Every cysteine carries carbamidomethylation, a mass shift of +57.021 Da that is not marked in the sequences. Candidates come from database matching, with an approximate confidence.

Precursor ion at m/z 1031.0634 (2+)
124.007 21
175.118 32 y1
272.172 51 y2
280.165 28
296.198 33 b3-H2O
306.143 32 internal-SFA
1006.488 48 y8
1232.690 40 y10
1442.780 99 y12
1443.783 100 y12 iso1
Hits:
  LLSFASPLLLYAEEIEPR: 0.90
Modified residues: none; Elemental formula: C97H153N21O28; Theoretical neutral mass: 2060.1194 Da; Precursor mass error: -3.5 ppm; Intensity explained: 90%; Backbone bonds with an ion: 5 of 17; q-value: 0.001; Source protein: Trehalase (Rv2402, P71741); Species: Mycobacterium tuberculosis; Precursor neutral mass: 2060.112 Da

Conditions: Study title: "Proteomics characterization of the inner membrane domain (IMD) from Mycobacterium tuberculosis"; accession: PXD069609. The sample comes from Mycobacterium tuberculosis TBR27. For digestion, trypsin was used. Measurements were performed with Q Exactive as the instrument.